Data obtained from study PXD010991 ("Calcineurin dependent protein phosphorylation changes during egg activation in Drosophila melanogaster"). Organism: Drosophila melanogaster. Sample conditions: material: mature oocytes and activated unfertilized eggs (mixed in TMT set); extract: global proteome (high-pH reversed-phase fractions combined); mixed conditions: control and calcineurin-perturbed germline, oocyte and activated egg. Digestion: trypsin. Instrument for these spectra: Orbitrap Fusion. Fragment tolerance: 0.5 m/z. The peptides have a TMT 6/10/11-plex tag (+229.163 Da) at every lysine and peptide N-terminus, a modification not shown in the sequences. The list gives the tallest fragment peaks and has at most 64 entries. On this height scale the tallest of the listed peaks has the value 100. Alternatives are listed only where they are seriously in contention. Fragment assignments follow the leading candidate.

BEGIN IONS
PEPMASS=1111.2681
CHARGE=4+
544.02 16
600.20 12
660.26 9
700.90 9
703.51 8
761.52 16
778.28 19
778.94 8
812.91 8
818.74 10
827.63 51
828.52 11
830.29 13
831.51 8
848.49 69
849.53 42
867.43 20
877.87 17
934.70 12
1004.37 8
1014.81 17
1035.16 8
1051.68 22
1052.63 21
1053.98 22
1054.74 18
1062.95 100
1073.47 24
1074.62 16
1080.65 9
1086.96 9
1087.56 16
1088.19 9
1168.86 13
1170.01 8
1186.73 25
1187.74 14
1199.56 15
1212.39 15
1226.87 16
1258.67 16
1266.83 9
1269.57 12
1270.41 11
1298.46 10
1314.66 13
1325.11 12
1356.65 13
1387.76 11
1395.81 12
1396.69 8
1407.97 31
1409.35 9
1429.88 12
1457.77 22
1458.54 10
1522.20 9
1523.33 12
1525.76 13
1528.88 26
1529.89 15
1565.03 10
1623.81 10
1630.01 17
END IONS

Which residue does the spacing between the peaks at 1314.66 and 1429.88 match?
Gap 115.22: aspartate (D), residue mass 115.03.

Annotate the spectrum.
y14²⁺ at 700.90; b5 at 761.52; y16²⁺ at 827.63; b6 at 848.49; b6+i at 849.53; y18²⁺ at 934.70; y20²⁺ or y11-H3PO4 at 1051.68; y22²⁺ at 1168.86; b10 at 1186.73; b10+i at 1187.74; y23²⁺ at 1212.39; b11 at 1314.66; b12 at 1429.88; y27²⁺ at 1457.77; b13 at 1528.88; b13+i at 1529.89; y29²⁺ at 1565.03; b14 at 1630.01

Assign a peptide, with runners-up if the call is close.
1. SIDDTSPGALQDVTM(+15.99)ENSYASFDVPRPPGGGNS(+79.97)PLPSQGR	0.90
2. SIDDTSPGALQDVTM(+15.99)ENSYASFDVPRPPGGGNSPLPS(+79.97)QGR	0.05
Positional isomers that this scan does not fully resolve.